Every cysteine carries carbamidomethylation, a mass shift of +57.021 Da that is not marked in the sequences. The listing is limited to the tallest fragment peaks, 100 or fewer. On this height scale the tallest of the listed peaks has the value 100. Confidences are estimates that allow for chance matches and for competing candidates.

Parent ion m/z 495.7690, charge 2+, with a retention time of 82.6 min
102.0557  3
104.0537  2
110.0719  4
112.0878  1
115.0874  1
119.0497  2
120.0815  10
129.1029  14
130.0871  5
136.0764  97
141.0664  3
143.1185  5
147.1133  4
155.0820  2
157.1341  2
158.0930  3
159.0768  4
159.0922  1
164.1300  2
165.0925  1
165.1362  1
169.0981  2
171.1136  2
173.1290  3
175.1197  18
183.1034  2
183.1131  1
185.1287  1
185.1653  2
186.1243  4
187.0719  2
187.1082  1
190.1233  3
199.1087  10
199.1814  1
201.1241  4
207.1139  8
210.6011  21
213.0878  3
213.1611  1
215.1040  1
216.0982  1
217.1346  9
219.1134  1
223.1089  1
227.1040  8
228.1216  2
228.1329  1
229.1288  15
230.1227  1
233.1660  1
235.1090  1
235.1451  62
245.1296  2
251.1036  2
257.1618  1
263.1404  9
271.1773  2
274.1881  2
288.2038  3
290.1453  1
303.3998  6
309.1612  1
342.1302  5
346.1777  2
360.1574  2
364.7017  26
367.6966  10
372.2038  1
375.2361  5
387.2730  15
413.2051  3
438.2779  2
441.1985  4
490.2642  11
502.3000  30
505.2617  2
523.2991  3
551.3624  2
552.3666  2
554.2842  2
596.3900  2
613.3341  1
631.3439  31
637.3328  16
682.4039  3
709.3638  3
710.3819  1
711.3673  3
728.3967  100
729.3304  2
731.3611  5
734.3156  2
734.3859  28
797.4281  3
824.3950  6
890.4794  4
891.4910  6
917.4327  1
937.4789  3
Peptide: YVPEDVLR, 99%
Mods: none
Mass error: +5.3 ppm
Bonds covered: 6 of 7
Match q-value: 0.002
Species: Drosophila melanogaster
Measured neutral mass: 989.523 Da
Order not shown by the fragments: Y1-V2
Fragment annotation:
| m/z | ion |
|---|---|
| 102.0557 | immonium E |
| 112.0878 | immonium R-17 |
| 136.0764 | immonium Y |
| 158.0930 | y1-17 |
| 175.1197 | y1 |
| 185.1653 | internal-VL-28 |
| 187.1082 | internal-DV-28 |
| 199.1087 | internal-PE-28 |
| 213.1611 | internal-VL |
| 215.1040 | internal-DV |
| 227.1040 | internal-PE |
| 235.1451 | a2 |
| 245.1296 | b2-18 |
| 263.1404 | b2 |
| 271.1773 | y2-17 |
| 288.2038 | y2 |
| 342.1302 | internal-PED |
| 364.7017 | y6^2 |
| 387.2730 | y3 |
| 441.1985 | internal-VPED |
| 502.3000 | y4 |
| 554.2842 | internal-PEDVL |
| 613.3341 | y5-18 |
| 631.3439 | y5 |
| 710.3819 | y6-18 |
| 711.3673 | y6-17 |
| 728.3967 | y6 |

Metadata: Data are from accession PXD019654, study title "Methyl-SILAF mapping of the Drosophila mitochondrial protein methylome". The sample is from Drosophila melanogaster. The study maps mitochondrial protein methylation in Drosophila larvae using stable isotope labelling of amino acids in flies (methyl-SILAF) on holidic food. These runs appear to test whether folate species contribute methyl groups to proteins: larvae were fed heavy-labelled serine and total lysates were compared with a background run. Digested with trypsin. Dissociation method: HCD.